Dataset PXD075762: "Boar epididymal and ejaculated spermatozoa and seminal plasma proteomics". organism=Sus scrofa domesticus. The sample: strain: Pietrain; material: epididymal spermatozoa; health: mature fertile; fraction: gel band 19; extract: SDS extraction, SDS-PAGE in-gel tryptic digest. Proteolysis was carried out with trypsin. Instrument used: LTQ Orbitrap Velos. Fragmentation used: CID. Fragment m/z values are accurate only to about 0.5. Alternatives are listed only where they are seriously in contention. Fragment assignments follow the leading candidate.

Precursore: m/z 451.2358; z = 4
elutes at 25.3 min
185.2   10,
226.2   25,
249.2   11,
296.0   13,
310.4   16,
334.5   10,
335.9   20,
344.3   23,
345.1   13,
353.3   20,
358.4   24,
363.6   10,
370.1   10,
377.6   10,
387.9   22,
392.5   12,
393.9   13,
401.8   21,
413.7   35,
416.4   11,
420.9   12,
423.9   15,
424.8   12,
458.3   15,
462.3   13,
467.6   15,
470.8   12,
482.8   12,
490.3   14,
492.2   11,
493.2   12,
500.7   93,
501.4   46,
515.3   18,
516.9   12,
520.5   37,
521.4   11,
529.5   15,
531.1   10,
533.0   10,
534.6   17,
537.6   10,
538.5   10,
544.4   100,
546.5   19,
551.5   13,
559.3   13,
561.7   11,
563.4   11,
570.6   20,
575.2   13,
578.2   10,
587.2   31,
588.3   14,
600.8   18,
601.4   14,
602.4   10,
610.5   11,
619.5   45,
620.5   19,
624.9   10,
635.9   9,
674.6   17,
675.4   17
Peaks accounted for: {"544.4": "y9++", "500.7": "y8++", "226.2": "b2", "401.8": "b7++", "600.8": "y10++"}
Putative IDs:
- KPTM(ox)QLSPEIKPC(cam)EK	90%
Calculated monoisotopic mass: 1800.9114 Da; Precursor error: +1.5 ppm; Intensity explained: 22%; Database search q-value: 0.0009